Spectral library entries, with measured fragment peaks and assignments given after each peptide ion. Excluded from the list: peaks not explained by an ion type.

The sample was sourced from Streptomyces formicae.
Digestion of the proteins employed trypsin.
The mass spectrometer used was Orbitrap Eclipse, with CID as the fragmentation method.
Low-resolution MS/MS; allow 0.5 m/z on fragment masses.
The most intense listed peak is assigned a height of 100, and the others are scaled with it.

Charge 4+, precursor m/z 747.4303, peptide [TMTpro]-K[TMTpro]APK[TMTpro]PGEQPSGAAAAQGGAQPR
272.11 5 y2
369.27 5 b1 2+
404.76 11 b2 2+
528.32 10 y5
585.32 41 y6
586.27 12 y6 iso1
619.74 5 y14 2+
664.20 20 b11 3+
669.40 26 b4 2+
687.71 31 b12 3+
711.84 100 b13 3+
713.37 33 y7
714.32 12 y7 iso1
735.50 59 b14 3+
759.02 15 b15 3+
784.41 31 y8
785.42 17 y8 iso1
801.59 45 b16 3+
811.03 9 b7 2+
820.87 12 b17 3+
839.75 10 b18 3+
855.45 29 y9
856.45 11 y9 iso1
875.01 20 b8 2+
905.72 7 b3
906.22 23 b20 3+
926.47 17 y10
927.48 9 y10 iso1
938.37 12 b21 3+
1054.49 9 y12
1055.51 7 y12 iso1
1066.58 7 b13 2+
1090.54 11 y20 2+
1102.10 8 b14 2+
1137.64 5 b15 2+
1141.48 3 y13
1238.59 25 y14
1239.65 15 y14 iso1
1366.67 5 y15
1649.81 4 y18
Est. probability: 0.99